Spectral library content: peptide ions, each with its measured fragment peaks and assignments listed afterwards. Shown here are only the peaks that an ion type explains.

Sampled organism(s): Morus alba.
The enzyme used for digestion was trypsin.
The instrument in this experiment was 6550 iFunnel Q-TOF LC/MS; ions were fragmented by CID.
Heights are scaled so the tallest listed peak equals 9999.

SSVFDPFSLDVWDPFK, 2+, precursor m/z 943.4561
(1612.749 1420) <y13>
(1495.675 726) <b13>
(1466.695 2937) <y12+i>
(1465.702 1732) <y12>
(1350.673 7328) <y11>
(1106.551 1553) <y9>
(1019.517 1016) <y8>
(980.466 792) <b9>
(934.443 694) <precursor-H2O^2>
(906.440 1487) <y7>
(899.948 610) <y15^2>
(867.379 977) <b8>
(856.410 788) <y14^2>
(849.386 634) <b8-H2O>
(806.873 1612) <y13^2>
(780.349 742) <b7>
(733.353 1693) <y12^2>
(692.339 2057) <y5>
(675.833 2693) <y11^2>
(633.281 1077) <b6>
(536.232 7314) <b5>
(518.220 1288) <b5-H2O>
(508.238 615) <a5>
(506.259 2778) <y4>
(421.206 1721) <b4>
(393.214 1531) <a4>
(391.233 3391) <y3>
(274.138 4868) <b3>
(256.128 9999) <b3-H2O>
(245.126 768) <internal-PF>
(120.079 1061) <imm F>
(86.094 1421) <imm L/I>
(73.082 715) <imm V+i>
(72.080 5424) <imm V>
(70.065 782) <imm P>
Chance of being right: 99%

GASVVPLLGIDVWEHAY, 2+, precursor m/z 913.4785
(1511.769 856) <y13>
(1412.717 9999) <y12>
(1202.565 782) <y10>
(1089.497 1286) <y9>
(1032.475 801) <y8>
(919.382 883) <y7>
(794.483 801) <b9>
(756.399 823) <y13^2>
(737.454 1220) <b8>
(706.860 2447) <y12^2>
(705.290 771) <y5>
(687.276 850) <y5-H2O>
(624.369 1252) <b7>
(414.236 4819) <b5>
(396.223 3757) <b5-H2O>
(390.174 1730) <y3>
(386.236 2788) <a5>
(315.171 4851) <b4>
(297.155 5112) <b4-H2O>
(287.170 958) <a4>
(110.069 1350) <imm H>
(72.079 1806) <imm V>
Chance of being right: 99%

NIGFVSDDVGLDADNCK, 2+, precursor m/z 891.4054
(1554.680 4422) <y15>
(1251.516 6567) <y12>
(1164.462 2823) <y11>
(947.432 4303) <b9>
(929.423 2808) <b9-H2O>
(835.346 4027) <y8>
(830.363 2688) <b8-H2O>
(778.341 4649) <y7>
(777.849 2484) <y15^2>
(665.249 5135) <y6>
(601.295 2219) <b6-NH3>
(600.306 4664) <b6-H2O>
(531.290 8709) <b5>
(432.228 9999) <b4>
(285.161 2227) <b3>
(228.131 8663) <b2>
(200.138 3016) <a2>
(120.079 7841) <imm F>
Chance of being right: 99%

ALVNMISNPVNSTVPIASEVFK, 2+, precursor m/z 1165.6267
(1688.882 2766) <y16>
(1601.856 1586) <y15>
(1487.806 6435) <y14>
(1440.748 1803) <b14>
(1291.696 2573) <y12>
(1177.649 1217) <y11>
(1157.124 1886) <precursor-NH3^2>
(1090.605 1396) <y10>
(1024.016 2137) <y19^2>
(989.560 1102) <y9>
(966.995 1704) <y18^2>
(940.483 1226) <b9>
(890.492 9999) <y8>
(825.427 2225) <b8-H2O>
(729.381 1614) <b7>
(712.382 1035) <b7-NH3>
(680.356 1324) <y6>
(642.359 5815) <b6>
(625.334 1540) <b6-NH3>
(609.326 1886) <y5>
(529.277 2883) <b5>
(458.241 1684) <internal-LVNM>
(294.184 1850) <y2>
(284.193 2198) <b3>
(202.080 980) <internal-SN>
(86.094 1046) <imm L/I>
(70.064 4265) <imm P>
Chance of being right: 99%